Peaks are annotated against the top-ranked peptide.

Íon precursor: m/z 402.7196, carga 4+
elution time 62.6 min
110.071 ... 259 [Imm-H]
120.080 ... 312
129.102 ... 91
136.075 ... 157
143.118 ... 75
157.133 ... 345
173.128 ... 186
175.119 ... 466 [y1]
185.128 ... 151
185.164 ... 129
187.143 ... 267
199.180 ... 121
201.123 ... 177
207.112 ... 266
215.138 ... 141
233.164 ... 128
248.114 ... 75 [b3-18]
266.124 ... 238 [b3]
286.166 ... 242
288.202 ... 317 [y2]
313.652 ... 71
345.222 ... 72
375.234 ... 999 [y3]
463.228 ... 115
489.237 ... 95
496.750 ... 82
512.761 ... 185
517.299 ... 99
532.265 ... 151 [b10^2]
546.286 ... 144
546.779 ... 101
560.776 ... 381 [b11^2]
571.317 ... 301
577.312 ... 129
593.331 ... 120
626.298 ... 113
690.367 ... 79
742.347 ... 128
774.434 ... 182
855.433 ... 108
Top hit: GAHLDAIRDNGLSLR (0.90)
Formula: C67H114N24O22 | Theoretical neutral mass: 1606.8540 Da | Precursor error: -2.9 ppm | Backbone bonds with an ion: 6 of 14 | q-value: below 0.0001 | Observed mass: 1606.849 Da

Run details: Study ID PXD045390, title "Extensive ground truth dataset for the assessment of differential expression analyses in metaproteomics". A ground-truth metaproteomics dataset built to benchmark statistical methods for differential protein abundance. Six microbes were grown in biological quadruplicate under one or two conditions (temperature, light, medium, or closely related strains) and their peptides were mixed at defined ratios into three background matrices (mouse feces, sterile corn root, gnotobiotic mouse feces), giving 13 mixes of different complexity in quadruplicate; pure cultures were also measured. Digestion enzyme: trypsin. Data were collected with HCD fragmentation on Orbitrap Exploris 480.